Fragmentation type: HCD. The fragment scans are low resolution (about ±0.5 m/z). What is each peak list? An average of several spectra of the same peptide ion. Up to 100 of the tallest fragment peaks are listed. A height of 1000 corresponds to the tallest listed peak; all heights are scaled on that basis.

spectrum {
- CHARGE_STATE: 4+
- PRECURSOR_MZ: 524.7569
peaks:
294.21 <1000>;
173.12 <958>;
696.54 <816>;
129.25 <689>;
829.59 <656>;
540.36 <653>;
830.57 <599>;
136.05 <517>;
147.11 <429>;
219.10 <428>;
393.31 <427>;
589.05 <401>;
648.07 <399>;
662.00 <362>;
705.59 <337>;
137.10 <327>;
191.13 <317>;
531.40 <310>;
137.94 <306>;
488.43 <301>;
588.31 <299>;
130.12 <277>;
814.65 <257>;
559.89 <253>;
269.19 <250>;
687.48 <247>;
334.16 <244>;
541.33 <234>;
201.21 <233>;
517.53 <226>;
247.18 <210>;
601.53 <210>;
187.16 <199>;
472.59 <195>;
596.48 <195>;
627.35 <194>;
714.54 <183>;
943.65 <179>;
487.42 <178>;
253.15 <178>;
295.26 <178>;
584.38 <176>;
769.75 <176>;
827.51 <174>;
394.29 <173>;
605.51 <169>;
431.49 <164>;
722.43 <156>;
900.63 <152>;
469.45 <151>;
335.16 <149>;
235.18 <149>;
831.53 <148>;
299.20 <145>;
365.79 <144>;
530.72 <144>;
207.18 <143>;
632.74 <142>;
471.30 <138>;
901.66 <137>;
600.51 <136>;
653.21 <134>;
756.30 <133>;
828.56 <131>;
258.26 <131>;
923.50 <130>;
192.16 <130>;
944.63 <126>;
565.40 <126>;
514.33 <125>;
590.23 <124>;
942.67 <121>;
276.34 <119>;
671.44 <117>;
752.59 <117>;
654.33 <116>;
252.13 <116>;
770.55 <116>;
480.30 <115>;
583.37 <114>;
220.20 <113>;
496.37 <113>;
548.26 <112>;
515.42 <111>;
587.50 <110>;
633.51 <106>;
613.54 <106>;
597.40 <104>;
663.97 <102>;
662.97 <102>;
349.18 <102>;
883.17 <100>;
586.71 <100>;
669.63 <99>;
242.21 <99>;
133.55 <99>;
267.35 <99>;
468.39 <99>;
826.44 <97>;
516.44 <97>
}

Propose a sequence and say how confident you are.
SLMHDSVGPHGGFSFFVFK
Probability correct: 99%

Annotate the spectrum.
y1+ = 147.11; y2+ = 294.21; y3+ = 393.31; y4+ = 540.36; y5+ = 687.48; y12++ = 663.97; y15++ = 814.65; y16++ = 883.17; b2+ = 201.21; b5+ = 584.38; b6+ = 671.44; b8+ = 827.51; b10++ = 531.40; b11++ = 559.89; b12++ = 588.31; b13++ = 662.00; b14++ = 705.59; b14-H2O++ = 696.54; a2+ = 173.12; y4+ isotope = 541.33

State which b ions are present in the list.
b2, b5, b6, b8, b10, b11, b12, b13 and b14.